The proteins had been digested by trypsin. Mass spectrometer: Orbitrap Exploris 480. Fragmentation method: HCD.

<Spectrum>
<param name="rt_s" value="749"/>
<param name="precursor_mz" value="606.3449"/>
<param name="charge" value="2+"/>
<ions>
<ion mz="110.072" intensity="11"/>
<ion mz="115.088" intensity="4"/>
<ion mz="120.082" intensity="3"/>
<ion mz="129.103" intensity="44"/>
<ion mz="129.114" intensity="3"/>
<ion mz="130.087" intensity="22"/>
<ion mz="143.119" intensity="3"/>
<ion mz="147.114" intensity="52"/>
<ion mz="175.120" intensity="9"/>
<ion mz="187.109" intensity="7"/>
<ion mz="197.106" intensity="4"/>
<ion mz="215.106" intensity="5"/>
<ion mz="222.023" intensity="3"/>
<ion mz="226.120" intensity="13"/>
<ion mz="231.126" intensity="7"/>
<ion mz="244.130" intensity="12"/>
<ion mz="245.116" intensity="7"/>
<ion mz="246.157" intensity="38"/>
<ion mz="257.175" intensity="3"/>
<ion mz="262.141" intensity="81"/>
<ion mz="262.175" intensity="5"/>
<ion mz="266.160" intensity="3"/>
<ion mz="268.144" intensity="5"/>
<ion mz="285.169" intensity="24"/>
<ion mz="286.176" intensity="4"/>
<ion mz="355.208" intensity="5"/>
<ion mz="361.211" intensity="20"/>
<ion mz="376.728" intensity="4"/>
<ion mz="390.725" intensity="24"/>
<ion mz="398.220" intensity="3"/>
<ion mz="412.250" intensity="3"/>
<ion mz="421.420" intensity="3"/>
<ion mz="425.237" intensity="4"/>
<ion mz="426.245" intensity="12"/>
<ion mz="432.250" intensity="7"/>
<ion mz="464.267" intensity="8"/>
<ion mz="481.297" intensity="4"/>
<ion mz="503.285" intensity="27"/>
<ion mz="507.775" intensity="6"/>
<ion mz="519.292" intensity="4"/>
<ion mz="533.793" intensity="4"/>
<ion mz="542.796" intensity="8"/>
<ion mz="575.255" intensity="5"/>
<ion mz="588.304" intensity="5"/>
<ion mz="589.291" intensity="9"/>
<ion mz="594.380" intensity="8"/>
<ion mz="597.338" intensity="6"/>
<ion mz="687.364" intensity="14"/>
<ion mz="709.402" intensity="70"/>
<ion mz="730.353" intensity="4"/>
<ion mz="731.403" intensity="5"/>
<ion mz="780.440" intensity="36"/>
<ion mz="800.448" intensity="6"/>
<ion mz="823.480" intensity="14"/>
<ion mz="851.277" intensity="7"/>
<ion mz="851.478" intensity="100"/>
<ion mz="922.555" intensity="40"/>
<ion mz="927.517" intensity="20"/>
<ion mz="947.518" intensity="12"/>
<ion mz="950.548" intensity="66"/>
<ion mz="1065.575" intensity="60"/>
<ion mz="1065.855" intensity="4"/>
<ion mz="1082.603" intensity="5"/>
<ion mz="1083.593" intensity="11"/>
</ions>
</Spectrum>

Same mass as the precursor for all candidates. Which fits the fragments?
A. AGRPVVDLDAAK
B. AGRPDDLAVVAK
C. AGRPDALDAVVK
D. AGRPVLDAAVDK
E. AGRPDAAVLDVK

Answer: D (AGRPVLDAAVDK).

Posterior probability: 99%
Interpreted peaks:
mz,ion
129.10,y1-H2O
129.11,Imm-R
130.09,y1-NH3
147.11,y1
187.11,int VD-CO
215.11,int VD
244.13,y2-H2O
245.12,y2-NH3
257.18,a3
262.14,y2
268.14,b3-NH3
285.17,b3
355.21,b7++
361.21,y3
390.73,b8++
426.25,b9++
432.25,y4
464.27,y9++
481.30,b5
503.29,y5
594.38,b6
597.34,prec-H2O++
709.40,b7
731.40,y7
780.44,b8
823.48,a9
851.48,b9
922.56,a10
927.52,y9
950.55,b10
1065.58,b11